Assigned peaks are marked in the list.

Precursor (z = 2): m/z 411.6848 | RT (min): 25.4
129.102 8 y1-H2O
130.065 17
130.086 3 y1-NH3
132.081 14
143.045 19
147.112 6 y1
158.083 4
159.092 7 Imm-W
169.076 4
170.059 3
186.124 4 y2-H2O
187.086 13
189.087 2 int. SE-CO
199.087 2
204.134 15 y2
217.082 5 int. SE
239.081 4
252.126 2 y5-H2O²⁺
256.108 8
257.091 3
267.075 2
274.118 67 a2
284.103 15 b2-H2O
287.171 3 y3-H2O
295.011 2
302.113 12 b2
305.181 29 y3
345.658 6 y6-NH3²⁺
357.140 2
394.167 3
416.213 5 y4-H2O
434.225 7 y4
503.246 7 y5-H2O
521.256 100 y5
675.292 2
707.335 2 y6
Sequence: DWSETGK
Confidence in the match: high
Not ruled out: none found
Mods: none | Formula: C35H51N9O14 | Calculated monoisotopic mass: 821.3555 Da | Precursor error: -0.6 ppm | Matched intensity: 75% | Backbone bonds with an ion: 6 of 6 | Order taken from the database: none

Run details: Biological source: Homo sapiens. Enzymatic digestion was performed using trypsin. Ions fragmented via HCD.